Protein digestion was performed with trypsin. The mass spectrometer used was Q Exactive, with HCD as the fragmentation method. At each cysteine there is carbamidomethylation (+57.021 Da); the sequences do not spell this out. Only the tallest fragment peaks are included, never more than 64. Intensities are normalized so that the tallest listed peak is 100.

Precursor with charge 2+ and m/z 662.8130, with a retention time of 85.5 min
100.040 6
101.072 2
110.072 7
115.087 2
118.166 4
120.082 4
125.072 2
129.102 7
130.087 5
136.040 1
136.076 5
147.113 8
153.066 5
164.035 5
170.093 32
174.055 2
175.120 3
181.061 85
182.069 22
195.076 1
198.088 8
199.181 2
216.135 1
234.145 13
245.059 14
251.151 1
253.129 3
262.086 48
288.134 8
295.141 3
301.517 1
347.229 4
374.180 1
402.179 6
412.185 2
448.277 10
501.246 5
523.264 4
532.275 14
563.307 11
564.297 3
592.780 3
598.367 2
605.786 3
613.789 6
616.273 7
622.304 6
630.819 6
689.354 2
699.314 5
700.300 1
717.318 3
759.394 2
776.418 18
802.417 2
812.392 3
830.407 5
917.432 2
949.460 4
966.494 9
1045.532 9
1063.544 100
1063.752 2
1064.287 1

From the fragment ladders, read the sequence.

Charge 2+ and m/z 662.8130 put the neutral mass of the precursor at 1323.611 Da.

y-ion ladder, read starting at the C-terminus, from H2O plus a proton (19.018):
y1 147.113: +128.095 = K
y2 234.145: +87.032 = S
y3 347.229: +113.084 = L/I
y4 448.277: +101.048 = T
y5 563.307: +115.030 = D
y7 776.418: +213.111 = a gap that may be G + R, or N + V (this step gives no order)
y8 966.494: +190.076 = W(+3.99)
y9 1063.544: +97.050 = P
From the last y ion to the intact peptide (MH+): 261.07 = a gap that may be C(+57.02) + T, or M(+15.99) + N (this step gives no order)

These steps get as far as [gap 261.07]PW[Trp->Kynurenin][gap 213.111]DTLSK, leaving the gaps open. Leu and Ile weigh the same, so both are written L.

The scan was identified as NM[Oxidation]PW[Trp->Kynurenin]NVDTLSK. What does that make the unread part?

NM[Oxidation] accounts for the 261.07 gap (calc. 261.078).
NV accounts for the 213.111 gap (calc. 213.111).
Total: 1323.613 Da calculated, 1323.611 Da from the precursor.

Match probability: 0.90
Peak annotations: 147.11: y1; 234.15: y2; 347.23: y3; 448.28: y4; 563.31: y5; 776.42: y7; 966.49: y8; 1063.54: y9; 532.28: y9(2+); 262.09: b2; 129.10: y1-H2O; 130.09: y1-NH3; 216.14: y2-H2O; 759.39: y7-NH3; 949.46: y8-NH3; 1045.53: y9-H2O; 198.09: b2-CH4SO; 245.06: b2-NH3; 295.14: b3-CH4SO; 630.82: precursor-CH4SO(2+); 288.13: internal PW[Trp->Kynurenin]; 402.18: internal PW[Trp->Kynurenin]N; 501.25: internal PW[Trp->Kynurenin]NV; 616.27: internal PW[Trp->Kynurenin]NVD; 717.32: internal PW[Trp->Kynurenin]NVDT